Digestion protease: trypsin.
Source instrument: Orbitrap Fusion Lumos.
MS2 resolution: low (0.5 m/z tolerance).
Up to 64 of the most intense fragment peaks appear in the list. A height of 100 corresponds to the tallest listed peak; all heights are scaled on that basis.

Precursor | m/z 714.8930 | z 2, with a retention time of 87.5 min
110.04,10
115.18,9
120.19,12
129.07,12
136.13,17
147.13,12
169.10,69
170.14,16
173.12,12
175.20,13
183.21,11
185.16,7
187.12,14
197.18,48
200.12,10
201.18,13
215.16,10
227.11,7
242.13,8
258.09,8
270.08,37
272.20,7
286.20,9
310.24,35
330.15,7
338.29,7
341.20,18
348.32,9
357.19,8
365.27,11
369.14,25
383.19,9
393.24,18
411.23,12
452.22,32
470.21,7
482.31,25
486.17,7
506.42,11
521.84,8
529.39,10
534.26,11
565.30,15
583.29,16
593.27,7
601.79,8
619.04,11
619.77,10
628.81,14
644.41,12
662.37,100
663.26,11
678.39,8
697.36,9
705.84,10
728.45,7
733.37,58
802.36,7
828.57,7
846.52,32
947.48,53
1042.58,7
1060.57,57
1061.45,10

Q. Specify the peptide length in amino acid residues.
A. 13 residues.

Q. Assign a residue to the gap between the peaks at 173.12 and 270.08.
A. For a gap of 96.96, the match is proline (P), with residue mass 97.05.

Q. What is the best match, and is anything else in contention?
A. GDPVLTLAPLSW(diox)K [probable, 90%]

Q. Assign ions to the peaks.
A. y1-H2O+ (129.07), y1+ (147.13), b2+ (173.12), a3+ (242.13), b3+ (270.08), a4+ (341.20), y2+ (365.27), b4+ (369.14), y3+ (452.22), b5+ (482.31), y4+ (565.30), b6+ (583.29), y11++ (628.81), y5-H2O+ (644.41), y5+ (662.37), y5+ 13C (663.26), b7-H2O+ (678.39), precursor-H2O++ (705.84), y6+ (733.37), y7-H2O+ (828.57), y7+ (846.52), y8+ (947.48), y9-H2O+ (1042.58), y9+ (1060.57), y9+ 13C (1061.45)

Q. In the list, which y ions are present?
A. y1, y2, y3, y4, y5, y6, y7, y8, y9 and y11.

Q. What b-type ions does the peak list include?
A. b2, b3, b4, b5 and b6.

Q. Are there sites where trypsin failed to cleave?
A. None.